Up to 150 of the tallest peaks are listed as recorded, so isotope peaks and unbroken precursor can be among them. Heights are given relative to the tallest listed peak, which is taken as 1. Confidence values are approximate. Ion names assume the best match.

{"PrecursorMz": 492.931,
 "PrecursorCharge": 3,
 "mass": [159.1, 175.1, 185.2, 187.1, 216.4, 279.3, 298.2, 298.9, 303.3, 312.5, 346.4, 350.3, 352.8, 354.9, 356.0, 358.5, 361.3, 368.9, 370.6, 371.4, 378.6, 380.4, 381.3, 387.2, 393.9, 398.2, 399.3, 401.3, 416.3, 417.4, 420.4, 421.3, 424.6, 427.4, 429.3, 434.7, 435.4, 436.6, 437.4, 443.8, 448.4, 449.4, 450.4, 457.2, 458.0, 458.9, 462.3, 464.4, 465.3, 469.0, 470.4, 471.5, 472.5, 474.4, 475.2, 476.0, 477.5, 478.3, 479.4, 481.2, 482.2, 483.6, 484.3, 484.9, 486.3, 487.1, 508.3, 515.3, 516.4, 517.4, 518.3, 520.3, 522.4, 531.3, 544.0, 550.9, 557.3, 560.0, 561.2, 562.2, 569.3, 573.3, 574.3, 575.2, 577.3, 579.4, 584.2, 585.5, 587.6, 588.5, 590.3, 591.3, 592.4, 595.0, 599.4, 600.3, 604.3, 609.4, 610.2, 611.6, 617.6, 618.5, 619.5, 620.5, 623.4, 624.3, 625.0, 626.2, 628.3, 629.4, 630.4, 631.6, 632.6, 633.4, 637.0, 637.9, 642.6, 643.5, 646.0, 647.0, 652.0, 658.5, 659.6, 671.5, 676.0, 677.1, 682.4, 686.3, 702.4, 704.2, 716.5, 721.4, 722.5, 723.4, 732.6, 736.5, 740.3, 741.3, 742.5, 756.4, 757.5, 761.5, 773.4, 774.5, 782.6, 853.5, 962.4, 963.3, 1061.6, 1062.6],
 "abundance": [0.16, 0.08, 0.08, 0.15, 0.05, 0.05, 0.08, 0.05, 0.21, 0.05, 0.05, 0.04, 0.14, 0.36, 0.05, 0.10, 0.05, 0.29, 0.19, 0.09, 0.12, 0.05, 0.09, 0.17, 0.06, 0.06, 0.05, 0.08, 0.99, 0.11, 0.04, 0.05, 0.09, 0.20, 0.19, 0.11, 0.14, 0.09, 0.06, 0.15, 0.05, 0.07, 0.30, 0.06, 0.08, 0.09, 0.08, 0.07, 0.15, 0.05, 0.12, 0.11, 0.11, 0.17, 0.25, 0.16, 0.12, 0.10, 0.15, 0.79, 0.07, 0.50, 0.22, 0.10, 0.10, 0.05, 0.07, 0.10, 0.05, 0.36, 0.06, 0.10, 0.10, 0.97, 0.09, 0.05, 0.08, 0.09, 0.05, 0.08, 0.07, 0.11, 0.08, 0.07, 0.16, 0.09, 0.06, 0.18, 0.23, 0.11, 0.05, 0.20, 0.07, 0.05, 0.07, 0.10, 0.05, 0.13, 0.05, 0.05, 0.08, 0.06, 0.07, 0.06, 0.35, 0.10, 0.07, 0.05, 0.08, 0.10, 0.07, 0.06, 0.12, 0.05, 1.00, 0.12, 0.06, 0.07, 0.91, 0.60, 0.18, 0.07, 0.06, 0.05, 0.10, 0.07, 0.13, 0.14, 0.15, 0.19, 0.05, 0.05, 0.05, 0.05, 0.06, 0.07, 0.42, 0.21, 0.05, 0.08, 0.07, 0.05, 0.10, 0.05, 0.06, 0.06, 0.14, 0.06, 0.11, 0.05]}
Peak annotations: a2 = 159.1, y1 = 175.1, b2 = 187.1, y2 = 303.3, b7++ = 352.8, b8++ = 381.3, y7++ = 387.2, y3 = 416.3, y3 M+1 = 417.4, y8++ = 443.8, y9++ = 479.4, y4 = 515.3, y4 M+1 = 516.4, b5 = 520.3, b11++ = 531.3, y10++ = 544.0, b6 = 591.3, b6 M+1 = 592.4, y5 = 629.4, y12++ = 646.0, b13++ = 652.0, y6 = 716.5, b8 = 761.5, y7 = 773.4, y7 M+1 = 774.5, b10 = 962.4, b10 M+1 = 963.3, b11 = 1061.6, b11 M+1 = 1062.6
Best hit: SVGFEALGSNVIQR - very high
Calculated monoisotopic mass: 1475.7732 Da
Backbone bonds with an ion: 11 of 13
Measured neutral mass: 1475.771 Da
Order taken from the database: S1-V2, G3-F4

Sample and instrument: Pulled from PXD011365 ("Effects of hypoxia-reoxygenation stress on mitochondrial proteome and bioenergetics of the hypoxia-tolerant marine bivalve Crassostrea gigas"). Sample organism: Magallana gigas. Recorded for this sample: material: gill mitochondria; extract: phosphoprotein-enriched mitochondrial proteins. Cleavage enzyme: trypsin. The fragment scans are low resolution (about ±0.5 m/z).